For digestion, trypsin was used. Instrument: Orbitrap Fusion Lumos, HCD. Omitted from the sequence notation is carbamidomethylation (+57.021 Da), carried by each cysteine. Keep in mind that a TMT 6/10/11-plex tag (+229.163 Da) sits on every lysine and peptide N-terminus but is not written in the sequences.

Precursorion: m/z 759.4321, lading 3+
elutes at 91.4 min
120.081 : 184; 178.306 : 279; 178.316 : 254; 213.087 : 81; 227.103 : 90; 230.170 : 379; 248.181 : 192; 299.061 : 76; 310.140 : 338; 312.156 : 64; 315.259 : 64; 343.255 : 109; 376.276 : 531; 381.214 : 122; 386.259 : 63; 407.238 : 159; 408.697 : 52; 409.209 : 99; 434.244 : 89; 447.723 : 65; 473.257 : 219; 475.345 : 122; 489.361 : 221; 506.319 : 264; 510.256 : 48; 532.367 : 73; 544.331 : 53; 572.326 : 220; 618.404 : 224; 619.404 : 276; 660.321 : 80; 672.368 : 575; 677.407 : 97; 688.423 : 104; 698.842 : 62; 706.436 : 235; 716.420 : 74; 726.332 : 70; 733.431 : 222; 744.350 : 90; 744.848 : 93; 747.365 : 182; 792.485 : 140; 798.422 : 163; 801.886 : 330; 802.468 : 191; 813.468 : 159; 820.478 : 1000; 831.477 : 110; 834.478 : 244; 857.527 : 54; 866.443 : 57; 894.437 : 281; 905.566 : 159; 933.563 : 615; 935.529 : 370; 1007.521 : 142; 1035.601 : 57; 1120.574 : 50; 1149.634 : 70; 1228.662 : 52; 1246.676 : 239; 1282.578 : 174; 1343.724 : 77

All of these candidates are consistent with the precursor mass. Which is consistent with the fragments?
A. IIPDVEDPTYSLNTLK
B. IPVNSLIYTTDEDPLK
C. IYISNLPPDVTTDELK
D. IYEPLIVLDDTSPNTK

C
The b and y ions that match come to 3 for A, 4 for B, 15 for C and 4 for D.

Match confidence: confident
Annotated peaks:
820.478: b5
933.563: b6
672.368: y10 2+
376.276: y1
230.170: intact tag
935.529: y6
310.140: int(PPD)
619.404: b3
506.319: b2
834.478: y5
1246.676: y9
706.436: b4
618.404: y3
733.431: y4
489.361: y2
802.468: b5-H2O
905.566: a6
792.485: a5
343.255: b1
688.423: b4-H2O
409.209: int(PPDV)
213.087: int(PD)
1343.724: y10
315.259: a1
312.156: int(PDV)
1228.662: y9-H2O
510.256: int(PPDVT)